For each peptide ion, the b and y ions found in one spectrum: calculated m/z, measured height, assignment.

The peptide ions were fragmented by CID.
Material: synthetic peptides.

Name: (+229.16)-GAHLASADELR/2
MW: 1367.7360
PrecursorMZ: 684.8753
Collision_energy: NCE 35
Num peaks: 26
287.192 12 b1
288.203 65 y2
340.208 8 b5^2+
358.229 22 b2
383.724 6 b6^2+
417.246 64 y3
419.243 2 b7^2+
476.756 34 b8^2+
495.288 46 b3
506.265 2 y9^2+
532.273 8 y4
541.277 34 b9^2+
597.819 10 b10^2+
603.310 6 y5
608.372 50 b4
679.409 1 b5
690.342 8 y6
761.379 41 y7
766.441 9 b6
837.478 8 b7
874.463 29 y8
952.505 100 b8
1011.522 27 y9
1081.548 56 b9
1082.559 33 y10
1194.632 15 b10

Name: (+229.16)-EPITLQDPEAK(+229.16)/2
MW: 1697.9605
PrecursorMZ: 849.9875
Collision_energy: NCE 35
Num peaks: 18
359.213 12 b1
376.276 6 y1
447.313 10 y2
456.266 2 b2
458.750 1 y6^2+
569.350 5 b3
670.885 9 y10^2+
673.408 100 y4
783.481 6 b5
788.435 7 y5
911.540 6 b6
916.494 4 y6
1026.567 75 b7
1029.578 4 y7
1130.625 5 y8
1252.662 5 b9
1323.699 4 b10
1340.762 19 y10

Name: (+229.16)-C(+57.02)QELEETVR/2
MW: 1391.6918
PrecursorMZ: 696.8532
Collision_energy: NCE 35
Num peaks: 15
274.187 4 y2
375.235 34 y3
390.201 22 b1
504.278 57 y4
518.259 19 b2
633.320 19 y5
647.302 75 b3
746.404 47 y6
760.386 55 b4
875.447 16 y7
889.429 100 b5
1003.505 27 y8
1018.471 62 b6
1119.519 26 b7
1218.587 18 b8

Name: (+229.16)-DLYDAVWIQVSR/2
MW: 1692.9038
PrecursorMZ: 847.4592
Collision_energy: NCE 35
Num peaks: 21
345.197 25 b1
361.219 2 y3
444.259 5 y7^2+
458.281 15 b2
489.278 5 y4
602.362 9 y5
621.345 12 b3
736.371 100 b4
788.441 24 y6
807.409 28 b5
887.510 10 y7
906.477 43 b6
958.547 100 y8
1073.574 22 y9
1092.556 18 b7
1205.640 11 b8
1236.637 20 y10
1333.699 6 b9
1349.721 19 y11
1432.767 2 b10
1519.799 5 b11

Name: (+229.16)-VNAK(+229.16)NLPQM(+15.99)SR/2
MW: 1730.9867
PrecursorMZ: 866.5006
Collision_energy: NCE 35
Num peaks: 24
262.151 24 y2
317.652 3 y5^2+
329.239 19 b1
443.282 11 b2
493.313 5 b5^2+
514.319 8 b3
549.855 14 b6^2+
598.382 8 b7^2+
609.845 5 y8^2+
634.298 68 y5
662.411 5 b8^2+
702.385 22 y10^2+
735.929 16 b9^2+
747.382 19 y6
779.445 14 b10^2+
871.577 5 b4
985.620 32 b5
1098.703 100 b6
1218.683 19 y8
1289.720 5 y9
1323.815 8 b8
1403.763 27 y10
1470.850 11 b9
1557.882 5 b10

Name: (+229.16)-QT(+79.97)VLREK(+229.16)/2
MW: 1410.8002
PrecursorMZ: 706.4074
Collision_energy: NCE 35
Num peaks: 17
358.229 19 b1
376.276 53 y1
387.755 3 y4^2+
437.290 5 y5^2+
454.252 1 b5^2+
505.318 25 y2
518.773 8 b6^2+
527.797 6 y6^2+
539.243 14 b2
638.311 11 b3
661.419 49 y3
751.395 11 b4
774.503 47 y4
873.572 100 y5
907.496 17 b5
1036.539 25 b6
1054.586 8 y6

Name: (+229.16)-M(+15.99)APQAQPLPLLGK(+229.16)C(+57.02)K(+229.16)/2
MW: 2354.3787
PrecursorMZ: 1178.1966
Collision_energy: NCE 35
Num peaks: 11
744.391 10 b5
872.450 40 b6
950.586 30 y4
954.579 30 y13^2+
990.097 30 y14^2+
1063.670 20 y5
1082.587 30 b8
1273.807 70 y7
1483.943 100 y9
1612.002 20 y10
1908.151 30 y13

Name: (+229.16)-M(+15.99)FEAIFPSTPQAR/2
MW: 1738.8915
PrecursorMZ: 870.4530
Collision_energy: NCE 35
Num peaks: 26
374.215 1 y3
377.206 10 b1
378.704 2 y7^2+
471.267 13 y4
508.780 1 y9^2+
524.274 4 b2
544.298 2 y10^2+
572.315 7 y5
653.317 17 b3
659.347 5 y6
682.354 2 y12^2+
724.354 21 b4
756.400 100 y7
837.438 45 b5
903.468 65 y8
984.506 37 b6
1016.552 19 y9
1081.559 20 b7
1087.589 38 y10
1168.591 1 b8
1216.632 17 y11
1269.639 10 b9
1363.700 16 y12
1366.691 2 b10
1494.750 1 b11
1565.787 4 b12

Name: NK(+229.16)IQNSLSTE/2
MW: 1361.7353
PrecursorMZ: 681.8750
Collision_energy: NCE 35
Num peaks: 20
249.108 15 y2
336.140 17 y3
414.250 2 b5^2+
449.224 12 y4
457.766 8 b6^2+
472.308 30 b2
514.309 40 b7^2+
536.256 13 y5
557.825 33 b8^2+
585.392 39 b3
608.348 43 b9^2+
624.854 6 y9^2+
650.299 45 y6
713.451 32 b4
778.358 20 y7
827.494 23 b5
891.442 21 y8
914.526 22 b6
1027.610 100 b7
1114.642 31 b8

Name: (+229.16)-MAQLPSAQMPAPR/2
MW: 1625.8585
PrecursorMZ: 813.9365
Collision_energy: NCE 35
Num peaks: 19
272.172 2 y2
361.211 14 b1
432.248 17 b2
440.262 8 y4
560.306 61 b3
571.302 7 y5
673.390 51 b4
699.361 5 y6
770.398 7 y7
857.430 7 y8
928.512 3 b7
954.483 100 y9
1056.571 10 b8
1067.567 30 y10
1187.611 14 b9
1195.625 14 y11
1266.662 22 y12
1355.701 5 b11
1452.754 4 b12